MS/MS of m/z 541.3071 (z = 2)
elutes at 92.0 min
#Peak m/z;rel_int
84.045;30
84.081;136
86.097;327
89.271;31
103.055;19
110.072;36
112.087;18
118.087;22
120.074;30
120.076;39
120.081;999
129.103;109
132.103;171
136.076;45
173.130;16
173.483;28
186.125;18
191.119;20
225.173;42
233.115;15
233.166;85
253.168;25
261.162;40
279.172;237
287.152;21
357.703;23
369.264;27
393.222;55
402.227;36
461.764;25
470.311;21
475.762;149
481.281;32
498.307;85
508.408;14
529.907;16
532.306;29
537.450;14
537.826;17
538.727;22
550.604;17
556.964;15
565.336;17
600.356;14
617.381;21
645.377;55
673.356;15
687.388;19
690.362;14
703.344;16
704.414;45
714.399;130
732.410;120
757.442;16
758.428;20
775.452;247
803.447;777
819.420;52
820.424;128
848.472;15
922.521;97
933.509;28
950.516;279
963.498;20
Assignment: RLVEFSAFL (prob. 99%)
Modified residues: none
Calculated mass: 1080.5968 Da
Error: +2.6 ppm
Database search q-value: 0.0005
Source protein: Transcriptional enhancer factor TEF-1 (TEAD1, P28347)
Residues: 217-225
Measured neutral mass: 1080.600 Da
Fragment matches: imm E-H2O = 84.05, imm L/I = 86.10, imm R-NH3 = 112.09, imm F = 120.08, y1 = 132.10, b2-NH3 = 253.17, y2-H2O = 261.16, y2 = 279.17, b6-H2O²⁺ = 357.70, b3 = 369.26, b7-H2O²⁺ = 393.22, b7²⁺ = 402.23, a4 = 470.31, b8²⁺ = 475.76, b4-NH3 = 481.28, b4 = 498.31, precursor-H2O²⁺ = 532.31, a5 = 617.38, b5 = 645.38, a6 = 704.41, b6-H2O = 714.40, b6 = 732.41, a7 = 775.45, b7 = 803.45, a8 = 922.52, b8 = 950.52

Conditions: Species: Homo sapiens. Experimental condition: run type: fraction series; strain: SK-N-MC expressing HLA-A*02:01; material: cells; health: Ewing sarcoma; treatment: interferon gamma; dose: 100 IU/mL; time: 24 h; extract: HLA class I peptides (bb7.2 immunoprecipitation); fraction: 9. The spectra come from peptides that were not subjected to protease digestion. Precursors were fragmented using HCD; instrument: Orbitrap Fusion.